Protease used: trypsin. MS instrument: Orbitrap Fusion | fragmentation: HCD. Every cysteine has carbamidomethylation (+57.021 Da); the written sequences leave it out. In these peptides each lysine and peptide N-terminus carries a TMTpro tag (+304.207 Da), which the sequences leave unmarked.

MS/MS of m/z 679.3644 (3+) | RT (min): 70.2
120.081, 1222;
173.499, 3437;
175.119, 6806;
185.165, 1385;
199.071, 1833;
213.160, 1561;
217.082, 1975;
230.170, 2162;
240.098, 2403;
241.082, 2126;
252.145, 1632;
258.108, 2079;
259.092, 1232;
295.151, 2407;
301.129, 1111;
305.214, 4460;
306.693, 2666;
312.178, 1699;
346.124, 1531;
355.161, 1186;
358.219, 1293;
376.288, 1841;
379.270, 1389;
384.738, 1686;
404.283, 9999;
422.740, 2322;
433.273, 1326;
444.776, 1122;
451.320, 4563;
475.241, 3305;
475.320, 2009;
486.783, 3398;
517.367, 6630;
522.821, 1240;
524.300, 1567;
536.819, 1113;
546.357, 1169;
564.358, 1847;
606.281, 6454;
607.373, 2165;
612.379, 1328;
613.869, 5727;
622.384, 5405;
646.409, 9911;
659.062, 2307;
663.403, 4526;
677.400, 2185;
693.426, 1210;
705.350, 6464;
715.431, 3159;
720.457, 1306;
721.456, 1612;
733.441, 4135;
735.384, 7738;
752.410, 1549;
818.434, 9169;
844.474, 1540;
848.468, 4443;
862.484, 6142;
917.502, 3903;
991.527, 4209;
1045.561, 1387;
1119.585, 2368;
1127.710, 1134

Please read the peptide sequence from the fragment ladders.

From precursor m/z 679.3644 and charge 3+, the neutral mass comes to 2035.071 Da.

Reading from the C-terminal end, the y series starts at water plus a proton (19.018):
y1 175.119: +156.101 = R
y2 312.178: +137.059 = H
y3 475.241: +163.063 = Y
y4 606.281: +131.040 = M
y5 705.350: +99.069 = V
y6 818.434: +113.084 = L/I
y7 917.502: +99.068 = V
y8 1045.561: +128.059 = Q
Remainder from the last y ion to MH+: 990.52 = residues not identified by this step

b series | from N-terminus | start H+ (1.007):
b1 404.283: +403.276 = V with the terminal +304.21
b2 517.367: +113.084 = L/I
b3 646.409: +129.042 = E
b4 733.441: +87.032 = S
b5 862.484: +129.043 = E
b6 991.527: +129.043 = E
b7 1119.585: +128.058 = Q

The peptide comes out as VLESEEQVLVMYHR, calculated mass 2035.073 Da. Note that the steps do not separate L from I.

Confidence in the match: 99%
Marked peaks:
| m/z | ion |
|---|---|
| 175.119 | y1 |
| 185.165 | int VL-CO |
| 199.071 | int ES-H2O |
| 213.160 | int VL |
| 217.082 | int ES |
| 240.098 | int EQ-H2O |
| 241.082 | int EE-H2O |
| 258.108 | int EQ |
| 259.092 | int EE |
| 295.151 | y2-NH3 |
| 301.129 | int YH |
| 305.214 | cleaved tag |
| 312.178 | y2 |
| 346.124 | int ESE |
| 376.288 | a1 |
| 404.283 | b1 |
| 475.241 | y3 |
| 517.367 | b2 |
| 606.281 | y4 |
| 646.409 | b3 |
| 705.350 | y5 |
| 715.431 | b4-H2O |
| 733.441 | b4 |
| 818.434 | y6 |
| 844.474 | b5-H2O |
| 862.484 | b5 |
| 917.502 | y7 |
| 991.527 | b6 |
| 1045.561 | y8 |
| 1119.585 | b7 |